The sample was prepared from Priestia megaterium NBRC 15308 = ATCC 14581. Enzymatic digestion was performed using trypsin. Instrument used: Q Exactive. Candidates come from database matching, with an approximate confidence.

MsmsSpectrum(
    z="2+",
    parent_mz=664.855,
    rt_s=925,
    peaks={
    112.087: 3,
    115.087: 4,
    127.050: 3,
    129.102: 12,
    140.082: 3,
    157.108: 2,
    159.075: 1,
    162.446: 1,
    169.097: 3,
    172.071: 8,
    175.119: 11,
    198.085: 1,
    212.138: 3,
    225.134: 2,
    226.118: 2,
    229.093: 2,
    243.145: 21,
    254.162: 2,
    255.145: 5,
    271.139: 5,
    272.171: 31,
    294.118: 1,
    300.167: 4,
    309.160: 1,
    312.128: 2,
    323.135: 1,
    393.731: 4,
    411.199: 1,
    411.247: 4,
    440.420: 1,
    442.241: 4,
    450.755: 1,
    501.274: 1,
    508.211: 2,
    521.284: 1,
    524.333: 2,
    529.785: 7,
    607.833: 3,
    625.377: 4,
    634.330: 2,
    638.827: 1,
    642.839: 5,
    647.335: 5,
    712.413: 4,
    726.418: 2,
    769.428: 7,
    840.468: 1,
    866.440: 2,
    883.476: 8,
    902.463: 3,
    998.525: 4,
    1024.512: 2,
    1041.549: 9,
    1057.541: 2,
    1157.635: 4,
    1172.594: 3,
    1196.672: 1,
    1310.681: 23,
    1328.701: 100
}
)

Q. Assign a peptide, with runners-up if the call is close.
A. GGGVGTNGSTLRPR, near certain

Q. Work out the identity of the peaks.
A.
175.119 y1
272.171 y2
393.731 y7(2+)
450.755 y8(2+)
501.274 y9(2+)
529.785 y10(2+)
1157.635 y11
607.833 y12(2+)
172.071 b3
271.139 b4
1057.541 b12
157.108 y1-H2O
254.162 y2-H2O
255.145 y2-NH3
411.247 y3-NH3
524.333 y4-NH3
625.377 y5-NH3
712.413 y6-NH3
769.428 y7-NH3
883.476 y8-NH3
442.241 y8-NH3(2+)
1041.549 y10-NH3
411.199 b6-H2O
243.145 a4
1328.701 prec
112.087 immonium R-NH3

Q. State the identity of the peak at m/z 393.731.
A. What appears at m/z 393.731 is y7(2+), namely the last 7 residues (GSTLRPR), charge 2+.

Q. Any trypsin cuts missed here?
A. It has none.

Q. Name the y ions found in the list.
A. y1, y2, y7, y8, y9, y10, y11 and y12.

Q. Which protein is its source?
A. Ribonucleoside-diphosphate reductase (BG04_1398, A0A0B6AVP0), residues 215 to 228.